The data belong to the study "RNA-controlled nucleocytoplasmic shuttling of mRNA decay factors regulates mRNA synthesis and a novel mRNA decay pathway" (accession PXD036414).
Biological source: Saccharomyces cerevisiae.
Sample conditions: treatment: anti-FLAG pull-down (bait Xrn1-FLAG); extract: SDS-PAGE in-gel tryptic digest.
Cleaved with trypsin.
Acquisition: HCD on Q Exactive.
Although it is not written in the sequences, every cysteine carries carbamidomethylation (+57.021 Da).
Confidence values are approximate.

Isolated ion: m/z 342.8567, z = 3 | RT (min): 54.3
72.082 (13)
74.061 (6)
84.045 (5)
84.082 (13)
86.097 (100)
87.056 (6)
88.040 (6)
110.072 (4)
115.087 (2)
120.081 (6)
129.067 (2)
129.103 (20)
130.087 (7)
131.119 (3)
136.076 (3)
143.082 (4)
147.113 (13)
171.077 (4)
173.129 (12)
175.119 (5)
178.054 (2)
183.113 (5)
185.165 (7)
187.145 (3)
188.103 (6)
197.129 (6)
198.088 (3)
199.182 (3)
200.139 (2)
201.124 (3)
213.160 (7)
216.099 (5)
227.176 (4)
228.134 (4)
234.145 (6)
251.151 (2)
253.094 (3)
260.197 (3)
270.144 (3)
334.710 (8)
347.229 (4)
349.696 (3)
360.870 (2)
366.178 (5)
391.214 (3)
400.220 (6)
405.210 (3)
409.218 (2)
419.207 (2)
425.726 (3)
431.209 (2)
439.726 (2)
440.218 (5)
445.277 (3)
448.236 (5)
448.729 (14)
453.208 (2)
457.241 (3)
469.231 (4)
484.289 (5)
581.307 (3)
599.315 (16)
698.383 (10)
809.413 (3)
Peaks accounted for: 72.082 [V immonium], 74.061 [y1++], 84.082 [K-NH3 immonium], 86.097 [L/I immonium], 87.056 [N immonium], 88.040 [D immonium], 110.072 [H immonium], 129.103 [y1-H2O+], 130.087 [y1-NH3+], 147.113 [y1+], 173.129 [int(TV-CO)], 183.113 [int(TV-H2O)], 188.103 [int(NT-CO)], 198.088 [int(NT-H2O)], 200.139 [a2+], 201.124 [int(TV)], 216.099 [int(NT)], 228.134 [b2+], 234.145 [y2+], 251.151 [int(HL)], 253.094 [int(DH)], 347.229 [y3+], 349.696 [y6++], 366.178 [int(DHL)], 391.214 [y7-H2O++], 400.220 [y7++], 448.236 [y8-H2O++], 448.729 [y8-NH3++], 453.208 [int(TVDH)], 457.241 [y8++], 484.289 [y4+], 581.307 [y5-H2O+], 599.315 [y5+], 698.383 [y6+]
Best candidate: INTVDHLSK
Estimated confidence: 99%
Next best: none
Formula: C44H75N13O15; Monoisotopic mass: 1025.5506 Da; Explained intensity: 74%; Bond coverage: 8 of 8; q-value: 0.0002; Protein match: U3 small nucleolar RNA-associated protein 9 (UTP9, P38882); Residues: 424-432; Neutral mass: 1025.548 Da; Order taken from the database: none